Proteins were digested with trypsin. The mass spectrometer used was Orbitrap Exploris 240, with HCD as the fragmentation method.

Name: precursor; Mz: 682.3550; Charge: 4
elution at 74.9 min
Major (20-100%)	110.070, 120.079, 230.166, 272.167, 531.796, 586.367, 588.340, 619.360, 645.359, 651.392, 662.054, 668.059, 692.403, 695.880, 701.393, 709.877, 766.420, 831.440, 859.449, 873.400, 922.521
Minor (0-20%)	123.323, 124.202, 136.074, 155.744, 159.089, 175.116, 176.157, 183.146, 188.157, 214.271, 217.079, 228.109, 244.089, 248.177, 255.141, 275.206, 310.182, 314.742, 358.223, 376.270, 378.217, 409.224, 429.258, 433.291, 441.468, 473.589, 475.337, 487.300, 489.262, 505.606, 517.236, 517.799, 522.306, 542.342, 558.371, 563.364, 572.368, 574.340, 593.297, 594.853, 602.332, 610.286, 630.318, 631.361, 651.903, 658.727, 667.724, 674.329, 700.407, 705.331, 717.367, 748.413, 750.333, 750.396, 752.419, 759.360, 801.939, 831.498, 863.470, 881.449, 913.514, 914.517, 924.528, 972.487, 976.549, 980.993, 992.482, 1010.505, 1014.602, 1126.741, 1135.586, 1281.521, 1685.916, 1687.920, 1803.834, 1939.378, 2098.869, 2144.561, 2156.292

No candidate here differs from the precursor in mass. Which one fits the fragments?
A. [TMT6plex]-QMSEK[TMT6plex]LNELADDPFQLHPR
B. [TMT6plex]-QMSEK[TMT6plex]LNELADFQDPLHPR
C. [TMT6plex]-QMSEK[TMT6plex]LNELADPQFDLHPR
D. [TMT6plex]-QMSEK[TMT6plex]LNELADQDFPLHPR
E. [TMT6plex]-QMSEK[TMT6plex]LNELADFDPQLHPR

D, peptide [TMT6plex]-QMSEK[TMT6plex]LNELADQDFPLHPR. Counting the matched b and y ions gives 14 for A, 16 for B, 14 for C, 18 for D and 14 for E.

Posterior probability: 99%
Assignments: 619.360 [y5] | 709.877 [b8(2+)] | 120.079 [immonium F] | 230.166 [intact tag] | 531.796 [b5(2+)] | 766.420 [b9(2+)] | 645.359 [b7(2+)] | 272.167 [y2] | 588.340 [b6(2+)] | 110.070 [immonium H] | 859.449 [b11(2+)] | 980.993 [b13(2+)] | 409.224 [y3] | 522.306 [y4] | 881.449 [y7] | 801.939 [b10(2+)] | 310.182 [y5(2+)] | 175.116 [y1] | 992.482 [y8-17] | 358.223 [b1] | 972.487 [b13-17(2+)] | 705.331 [b4] | 255.141 [y2-17] | 602.332 [y5-17] | 489.262 [b2]